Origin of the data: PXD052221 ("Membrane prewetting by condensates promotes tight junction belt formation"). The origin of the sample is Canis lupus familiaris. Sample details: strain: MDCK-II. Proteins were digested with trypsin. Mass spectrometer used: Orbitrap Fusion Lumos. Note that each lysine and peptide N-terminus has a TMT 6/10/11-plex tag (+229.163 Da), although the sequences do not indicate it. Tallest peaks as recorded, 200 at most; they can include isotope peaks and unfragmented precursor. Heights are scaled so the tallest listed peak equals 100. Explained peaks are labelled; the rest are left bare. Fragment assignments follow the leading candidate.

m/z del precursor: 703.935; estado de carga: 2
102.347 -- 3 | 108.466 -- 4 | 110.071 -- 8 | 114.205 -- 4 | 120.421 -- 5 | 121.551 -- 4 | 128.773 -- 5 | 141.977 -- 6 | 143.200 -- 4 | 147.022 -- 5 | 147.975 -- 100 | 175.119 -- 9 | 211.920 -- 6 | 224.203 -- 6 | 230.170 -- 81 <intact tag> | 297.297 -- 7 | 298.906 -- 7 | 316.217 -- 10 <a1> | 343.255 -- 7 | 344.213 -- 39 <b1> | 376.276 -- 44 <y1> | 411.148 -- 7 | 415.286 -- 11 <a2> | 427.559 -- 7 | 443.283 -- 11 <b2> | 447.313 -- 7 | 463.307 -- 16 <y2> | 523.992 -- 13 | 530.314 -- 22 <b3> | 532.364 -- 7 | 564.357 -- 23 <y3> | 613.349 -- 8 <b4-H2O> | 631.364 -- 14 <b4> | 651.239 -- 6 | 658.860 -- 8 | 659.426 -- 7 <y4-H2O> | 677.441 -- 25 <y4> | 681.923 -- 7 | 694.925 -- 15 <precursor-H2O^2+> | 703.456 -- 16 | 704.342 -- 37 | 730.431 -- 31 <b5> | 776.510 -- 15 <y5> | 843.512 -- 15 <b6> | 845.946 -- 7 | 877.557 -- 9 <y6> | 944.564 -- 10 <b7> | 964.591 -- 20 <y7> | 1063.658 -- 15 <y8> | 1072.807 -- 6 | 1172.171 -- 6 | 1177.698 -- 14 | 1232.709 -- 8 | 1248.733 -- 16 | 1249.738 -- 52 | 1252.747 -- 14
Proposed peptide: NVSTVLTSK (99%)
Calculated mass: 1405.8546 Da; Intensity explained: 51%; Cleavages seen: 8 of 8; Protein match: Hemoglobin subunit alpha (HBA, P01966); Position in protein: 132-140; Species: Bos taurus; Cleavage: one end was not made by the enzyme; Residues the ladder does not order: none